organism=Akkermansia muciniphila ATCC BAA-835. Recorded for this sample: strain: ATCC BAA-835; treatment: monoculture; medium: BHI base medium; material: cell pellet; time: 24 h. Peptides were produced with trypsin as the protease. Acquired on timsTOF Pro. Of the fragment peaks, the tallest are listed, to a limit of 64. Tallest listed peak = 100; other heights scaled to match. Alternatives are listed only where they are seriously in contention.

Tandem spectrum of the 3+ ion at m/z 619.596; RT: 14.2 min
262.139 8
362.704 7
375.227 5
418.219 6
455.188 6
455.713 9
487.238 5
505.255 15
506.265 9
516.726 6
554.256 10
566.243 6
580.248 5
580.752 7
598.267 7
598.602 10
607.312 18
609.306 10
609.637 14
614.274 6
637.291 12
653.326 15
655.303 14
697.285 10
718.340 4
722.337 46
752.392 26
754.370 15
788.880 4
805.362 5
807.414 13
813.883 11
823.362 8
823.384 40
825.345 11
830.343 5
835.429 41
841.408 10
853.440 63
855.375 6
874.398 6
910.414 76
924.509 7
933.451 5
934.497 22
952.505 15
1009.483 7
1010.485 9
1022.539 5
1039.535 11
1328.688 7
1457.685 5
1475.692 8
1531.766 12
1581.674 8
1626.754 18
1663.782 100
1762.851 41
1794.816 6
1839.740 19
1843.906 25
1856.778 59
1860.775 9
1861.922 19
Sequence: M[+15.9949]QFTHEIEQMC[+57.0215]C[+57.0215]VK
How sure: very likely
Other candidates: none found
PTMs: oxidation on M1, carbamidomethylation on C11 and carbamidomethylation on C12
Elemental formula: C76H121N21O25S4
Calculated monoisotopic mass: 1855.7725 Da
Share of listed intensity explained: 13%
Bond coverage: 5 of 13
Species: Akkermansia muciniphila
Precursor neutral mass: 1855.766 Da
Order not fixed by the main ion series: F3-E8, C11-K14
Peak labels: 566.243 [y4], 697.285 [y5], 825.345 [y6], 1581.674 [y12], 855.375 [y13^2], 516.726 [b8^2], 580.752 [b9^2], 598.267 [precursor-CH4SO^3], 1856.778 [precursor], 598.602 [precursor-CH4SO^3+i]